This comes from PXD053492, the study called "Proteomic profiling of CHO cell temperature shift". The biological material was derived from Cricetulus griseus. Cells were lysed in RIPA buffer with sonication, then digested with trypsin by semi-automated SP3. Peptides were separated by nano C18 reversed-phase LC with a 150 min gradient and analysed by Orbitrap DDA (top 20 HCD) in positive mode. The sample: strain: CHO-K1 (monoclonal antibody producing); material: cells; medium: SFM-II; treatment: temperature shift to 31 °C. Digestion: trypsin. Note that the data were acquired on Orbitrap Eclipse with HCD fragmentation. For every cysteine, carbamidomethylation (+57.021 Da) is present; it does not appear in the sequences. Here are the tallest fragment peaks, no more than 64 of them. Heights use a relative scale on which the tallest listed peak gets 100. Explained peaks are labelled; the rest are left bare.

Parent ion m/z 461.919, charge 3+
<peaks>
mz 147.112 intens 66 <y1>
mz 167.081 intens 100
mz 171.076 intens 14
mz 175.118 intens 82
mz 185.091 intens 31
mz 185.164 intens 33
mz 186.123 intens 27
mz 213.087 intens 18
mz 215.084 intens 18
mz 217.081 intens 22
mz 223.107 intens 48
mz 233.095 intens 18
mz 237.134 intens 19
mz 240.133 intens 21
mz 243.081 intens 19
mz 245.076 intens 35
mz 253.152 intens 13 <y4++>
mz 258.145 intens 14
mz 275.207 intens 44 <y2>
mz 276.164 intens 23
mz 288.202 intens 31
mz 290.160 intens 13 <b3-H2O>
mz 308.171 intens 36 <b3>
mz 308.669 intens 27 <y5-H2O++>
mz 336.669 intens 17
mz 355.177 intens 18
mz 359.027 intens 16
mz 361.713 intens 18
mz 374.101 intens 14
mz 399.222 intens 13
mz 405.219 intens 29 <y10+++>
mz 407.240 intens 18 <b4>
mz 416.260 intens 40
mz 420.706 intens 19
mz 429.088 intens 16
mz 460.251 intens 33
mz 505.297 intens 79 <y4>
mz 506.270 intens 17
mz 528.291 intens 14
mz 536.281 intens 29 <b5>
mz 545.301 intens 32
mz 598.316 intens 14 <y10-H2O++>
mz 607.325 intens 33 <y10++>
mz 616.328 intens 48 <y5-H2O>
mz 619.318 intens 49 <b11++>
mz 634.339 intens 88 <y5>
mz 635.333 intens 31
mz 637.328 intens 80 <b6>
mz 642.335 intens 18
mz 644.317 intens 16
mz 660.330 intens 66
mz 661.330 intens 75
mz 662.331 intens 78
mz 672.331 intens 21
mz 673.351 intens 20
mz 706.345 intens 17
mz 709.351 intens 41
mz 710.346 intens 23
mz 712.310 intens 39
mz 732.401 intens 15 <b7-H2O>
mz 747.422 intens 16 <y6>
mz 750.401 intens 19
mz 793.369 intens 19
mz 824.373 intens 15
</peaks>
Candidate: GIHVETLETEKK
Confidence: firm
PTMs: none | Calculated mass: 1382.7405 Da | Neutral mass: 1382.735 Da | Order not fixed by the main ion series: G1-I2, T9-E10